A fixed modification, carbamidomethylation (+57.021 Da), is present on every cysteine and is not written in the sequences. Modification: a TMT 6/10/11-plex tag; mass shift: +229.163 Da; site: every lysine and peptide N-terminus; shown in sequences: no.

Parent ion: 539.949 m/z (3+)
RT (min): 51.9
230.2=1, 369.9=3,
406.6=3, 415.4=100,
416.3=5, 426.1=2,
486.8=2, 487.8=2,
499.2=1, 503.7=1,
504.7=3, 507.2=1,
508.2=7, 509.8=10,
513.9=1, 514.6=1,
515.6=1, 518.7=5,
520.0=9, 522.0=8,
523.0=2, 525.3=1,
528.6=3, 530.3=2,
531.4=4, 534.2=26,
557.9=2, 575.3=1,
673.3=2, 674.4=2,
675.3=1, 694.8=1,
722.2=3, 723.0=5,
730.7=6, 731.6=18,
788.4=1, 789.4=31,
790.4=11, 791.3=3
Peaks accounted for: 415.4 is y(4)²⁺; 789.4 is b(5); 534.2 is precursor-H2O³⁺; 790.4 is b(5) isotope
Candidate: CNAVDHCKR [high]
Molecular formula: C60[13C]8H114N20[15N]2O19S2 | Backbone bonds with an ion: 1 of 8 | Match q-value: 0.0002 | From protein: Prosaposin (Psap, P10960) | Taxon: Rattus norvegicus

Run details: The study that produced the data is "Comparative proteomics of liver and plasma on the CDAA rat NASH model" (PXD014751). Organism of origin: Rattus norvegicus. The sample: strain: Han Wistar (RjHan:WI); time: 12 weeks on diet; diet: CDAA and CSAA animals mixed in one TMT plex. Proteolytic enzyme: trypsin. Instrument = Orbitrap Fusion Lumos; fragmentation = CID. MS2 resolution: low (0.5 m/z tolerance).